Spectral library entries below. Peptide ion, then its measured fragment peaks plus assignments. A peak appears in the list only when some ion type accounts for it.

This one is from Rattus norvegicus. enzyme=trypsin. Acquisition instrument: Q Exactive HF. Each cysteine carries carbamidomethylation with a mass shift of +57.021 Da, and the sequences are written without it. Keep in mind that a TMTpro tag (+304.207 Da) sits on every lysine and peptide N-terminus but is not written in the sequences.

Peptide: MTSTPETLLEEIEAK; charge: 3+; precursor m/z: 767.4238
  {197.128, 4} (int TL-H2O)
  {199.108, 5} (int TP)
  {215.139, 9} (int TL)
  {227.103, 12} (int PE)
  {241.082, 4} (int EE-H2O)
  {243.134, 12} (int LE)
  {259.092, 11} (int EE)
  {305.215, 6} (intact tag)
  {310.140, 32} (int TPE-H2O)
  {328.150, 13} (int TPE)
  {354.166, 4} (int LEE-H2O)
  {372.176, 7} (int LEE)
  {436.255, 6} (b(1))
  {441.235, 3} (int PETL)
  {451.320, 50} (y(1))
  {522.357, 51} (y(2))
  {537.302, 6} (b(2))
  {606.324, 3} (b(3)-H2O)
  {624.335, 10} (b(3))
  {633.389, 11} (y(3)-H2O)
  {651.400, 53} (y(3))
  {683.362, 3} (int PETLLE)
  {697.388, 6} (a(4))
  {707.372, 24} (b(4)-H2O)
  {725.382, 100} (b(4))
  {764.483, 23} (y(4))
  {875.516, 3} (y(5)-H2O)
  {893.526, 13} (y(5))
  {951.478, 28} (b(6))
  {1004.558, 3} (y(6)-H2O)
  {1022.569, 11} (y(6))
  {1034.514, 66} (b(7)-H2O)
  {1052.525, 53} (b(7))
  {1135.658, 4} (y(7))
  {1147.599, 51} (b(8)-H2O)
  {1165.609, 34} (b(8))
  {1278.694, 13} (b(9))
  {1536.778, 3} (b(11))
Match probability: 99%

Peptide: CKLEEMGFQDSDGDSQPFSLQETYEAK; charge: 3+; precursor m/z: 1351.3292
  {305.214, 14} (intact tag)
  {314.150, 7} (int PFS-H2O)
  {332.161, 13} (int PFS)
  {451.320, 57} (y(1))
  {522.357, 62} (y(2))
  {573.303, 10} (int PFSLQ)
  {651.400, 50} (y(3))
  {702.345, 10} (int PFSLQE)
  {814.463, 58} (y(4))
  {897.553, 11} (b(2))
  {915.511, 67} (y(5))
  {1010.631, 25} (b(3))
  {1026.545, 11} (y(6)-H2O)
  {1044.554, 60} (y(6))
  {1139.674, 40} (b(4))
  {1155.591, 15} (y(7)-NH3)
  {1172.612, 61} (y(7))
  {1268.716, 60} (b(5))
  {1285.695, 33} (y(8))
  {1372.729, 44} (y(9))
  {1399.756, 39} (b(6))
  {1456.780, 39} (b(7))
  {1519.796, 7} (y(10))
  {1575.851, 15} (a(8))
  {1598.833, 22} (y(11)-H2O)
  {1603.847, 37} (b(8))
  {1616.849, 100} (y(11))
  {1703.907, 9} (a(9))
  {1731.904, 41} (b(9))
  {1846.930, 85} (b(10))
  {1933.966, 13} (b(11))
  {2030.976, 10} (b(12)-H2O)
  {2048.990, 72} (b(12))
  {2106.013, 11} (b(13))
  {2203.026, 12} (b(14)-H2O)
  {2221.038, 74} (b(14))
  {2290.059, 26} (b(15)-H2O)
  {2408.136, 29} (a(16))
  {2418.116, 59} (b(16)-H2O)
  {2436.129, 82} (b(16))
  {2652.260, 8} (a(18))
  {2680.256, 16} (b(18))
  {2767.295, 8} (b(19))
  {2862.357, 8} (b(20)-H2O)
Match probability: 99%

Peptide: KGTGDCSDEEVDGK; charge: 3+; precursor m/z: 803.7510
  {305.214, 5} (intact tag)
  {451.320, 4} (y(1))
  {508.341, 32} (y(2))
  {623.368, 22} (y(3))
  {722.437, 13} (y(4))
  {737.516, 8} (b(1))
  {851.479, 8} (y(5))
  {895.585, 2} (b(3))
  {962.511, 3} (y(6)-H2O)
  {980.523, 10} (y(6))
  {1067.633, 23} (b(5))
  {1182.581, 3} (y(8))
  {1199.668, 2} (a(6))
  {1227.664, 4} (b(6))
  {1314.696, 3} (b(7))
  {1342.611, 9} (y(9))
  {1429.723, 26} (b(8))
  {1514.661, 2} (y(11))
  {1530.771, 4} (a(9))
  {1558.766, 17} (b(9))
  {1659.813, 8} (a(10))
  {1672.729, 6} (y(13))
  {1687.807, 33} (b(10))
  {1758.880, 2} (a(11))
  {1786.876, 10} (b(11))
  {1901.902, 21} (b(12))
  {2409.236, 100} (p)
Match probability: 99%